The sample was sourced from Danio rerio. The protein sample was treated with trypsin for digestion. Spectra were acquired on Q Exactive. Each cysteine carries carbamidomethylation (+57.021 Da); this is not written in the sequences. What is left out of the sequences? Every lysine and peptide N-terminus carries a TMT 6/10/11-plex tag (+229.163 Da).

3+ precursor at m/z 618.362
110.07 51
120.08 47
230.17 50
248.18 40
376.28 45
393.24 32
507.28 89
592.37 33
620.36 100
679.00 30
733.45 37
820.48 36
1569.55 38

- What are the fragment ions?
  - b3, 620.36
- b2, 507.28
- tag ion, 230.17
- y1, 376.28
- b4, 733.45
- b5, 820.48
- a3, 592.37
- b1, 393.24

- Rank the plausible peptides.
  YNILSTNTVLEK (confidence 0.99)

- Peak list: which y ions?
  y1.

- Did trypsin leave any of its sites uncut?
  No site was missed.

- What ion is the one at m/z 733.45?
  What appears at m/z 733.45 is b4, namely the first 4 residues (YNIL), charge 1+.

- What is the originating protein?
  Heterogeneous nuclear ribonucleoprotein U (hnrnpub, Q5RHQ7), residues 442 to 453.